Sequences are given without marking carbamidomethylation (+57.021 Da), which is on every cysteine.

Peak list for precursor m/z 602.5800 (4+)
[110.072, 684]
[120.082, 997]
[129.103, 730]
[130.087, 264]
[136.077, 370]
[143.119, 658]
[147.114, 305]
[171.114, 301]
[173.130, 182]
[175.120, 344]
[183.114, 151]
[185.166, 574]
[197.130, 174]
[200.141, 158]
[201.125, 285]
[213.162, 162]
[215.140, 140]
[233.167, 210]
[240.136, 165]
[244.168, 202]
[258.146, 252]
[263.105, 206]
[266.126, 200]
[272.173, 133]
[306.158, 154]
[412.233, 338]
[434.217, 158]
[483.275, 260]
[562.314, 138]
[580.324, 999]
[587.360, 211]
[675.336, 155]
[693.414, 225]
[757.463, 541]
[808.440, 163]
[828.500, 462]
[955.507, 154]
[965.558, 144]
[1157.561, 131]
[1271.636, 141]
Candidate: QKFFPKKKCFIFDLPAHQK (confidence 0.90)
Modified residues: only the fixed ones | Theoretical neutral mass: 2406.3035 Da | Share of listed intensity explained: 48% | Species: Homo sapiens | Neutral mass: 2406.291 Da | Residues the ladder does not order: Q1-I11, H17-Q18
Ion assignments:
mz,ion
147.114,y1
412.233,y3
483.275,y4
580.324,y5
693.414,y6
808.440,y7
955.507,y8
129.103,y1-H2O
130.087,y1-NH3
258.146,y2-NH3
240.136,b2-NH3
306.158,PAH internal
434.217,PAHQ internal
110.072,imm. H
120.082,imm. F

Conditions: This one is from Homo sapiens. The spectra were recorded with HCD fragmentation.